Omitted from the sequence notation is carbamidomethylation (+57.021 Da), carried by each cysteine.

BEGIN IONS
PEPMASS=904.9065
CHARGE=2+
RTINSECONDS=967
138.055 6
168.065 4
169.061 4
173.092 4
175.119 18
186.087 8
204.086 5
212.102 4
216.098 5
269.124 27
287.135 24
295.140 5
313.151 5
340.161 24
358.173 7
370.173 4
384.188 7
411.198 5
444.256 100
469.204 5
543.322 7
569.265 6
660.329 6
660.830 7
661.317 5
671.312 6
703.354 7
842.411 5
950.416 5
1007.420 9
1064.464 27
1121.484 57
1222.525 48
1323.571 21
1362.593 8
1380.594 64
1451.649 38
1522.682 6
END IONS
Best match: ANTAAGTTGGGSCCVPTAR - 0.99
Chemical formula: C69H117N25O28S2 | Calculated monoisotopic mass: 1807.7941 Da | Protein match: Inhibin beta C chain (INHBC, P55103) | Position in protein: 304-322 | Species: Homo sapiens | Precursor neutral mass: 1807.798 Da
Fragment assignments: 169.061 [b2-NH3], 173.092 [internal TA], 175.119 [y1], 186.087 [b2], 216.098 [internal NT], 269.124 [b3-H2O], 287.135 [b3], 340.161 [b4-H2O], 358.173 [b4], 411.198 [b5-H2O], 444.256 [y4], 469.204 [b6-NH3], 543.322 [y5], 569.265 [b7-H2O], 671.312 [b8-NH3], 703.354 [y6], 950.416 [y8], 1064.464 [y10], 1121.484 [y11], 1222.525 [y12], 1323.571 [y13], 1362.593 [y14-H2O], 1380.594 [y14], 1451.649 [y15], 1522.682 [y16]

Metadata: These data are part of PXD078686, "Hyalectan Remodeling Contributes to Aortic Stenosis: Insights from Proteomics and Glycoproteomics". Material from Homo sapiens was analysed. Experimental condition: material: aortic valve leaflet; extract: 4 M guanidine hydrochloride extract (core matrisome), deglycosylated. The sample was digested using trypsin. Run on Q Exactive HF, fragmented with HCD.